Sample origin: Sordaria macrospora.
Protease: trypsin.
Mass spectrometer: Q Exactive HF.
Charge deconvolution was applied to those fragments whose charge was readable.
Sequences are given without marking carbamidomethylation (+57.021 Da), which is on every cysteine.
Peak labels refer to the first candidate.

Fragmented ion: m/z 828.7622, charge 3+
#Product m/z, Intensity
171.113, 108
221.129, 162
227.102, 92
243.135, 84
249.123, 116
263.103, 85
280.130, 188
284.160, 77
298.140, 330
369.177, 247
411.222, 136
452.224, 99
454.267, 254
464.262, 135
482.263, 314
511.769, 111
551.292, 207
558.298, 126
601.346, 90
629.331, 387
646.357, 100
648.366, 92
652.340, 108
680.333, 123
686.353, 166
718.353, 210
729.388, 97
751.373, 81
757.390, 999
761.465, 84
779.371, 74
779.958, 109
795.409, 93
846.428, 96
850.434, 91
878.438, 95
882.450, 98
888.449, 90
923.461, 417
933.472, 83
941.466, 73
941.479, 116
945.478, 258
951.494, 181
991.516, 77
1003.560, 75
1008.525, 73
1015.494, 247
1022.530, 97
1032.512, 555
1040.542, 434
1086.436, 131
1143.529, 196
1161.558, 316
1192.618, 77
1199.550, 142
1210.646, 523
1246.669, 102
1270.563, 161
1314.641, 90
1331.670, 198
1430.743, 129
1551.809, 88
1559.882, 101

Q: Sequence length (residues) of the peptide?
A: Length: 24 residues.

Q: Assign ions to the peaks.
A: 280.130 y2 | 718.353 y6 | 945.478 y9 | 1032.512 y10 | 1161.558 y11 | 1331.670 y13 | 298.140 b3 | 369.177 b4 | 482.263 b5 | 629.331 b6 | 757.390 b7 | 941.479 b9 | 1040.542 b10 | 1210.646 b12 | 263.103 y2-NH3 | 1015.494 y10-NH3 | 1314.641 y13-NH3 | 923.461 b9-H2O | 1022.530 b10-H2O | 454.267 a5 | 171.113 int LG | 221.129 int TF-CO | 227.102 int PE | 243.135 int LE | 249.123 int TF | 284.160 int PSV | 411.222 int PEAL | 686.353 int PEALFQ

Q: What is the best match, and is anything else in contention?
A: APEALFQPSVLGLESGGIHVTTFN - high, 99%

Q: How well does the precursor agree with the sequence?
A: The expected m/z is 828.7638, making the error -2.0 ppm.

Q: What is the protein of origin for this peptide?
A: Actin (SMACR_04416, A0A8S8ZT67), residues 257 to 280 (shared; other genes: 1).

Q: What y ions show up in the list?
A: y2, y6, y9, y10, y11 and y13.

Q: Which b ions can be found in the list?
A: b3, b4, b5, b6, b7, b9, b10 and b12.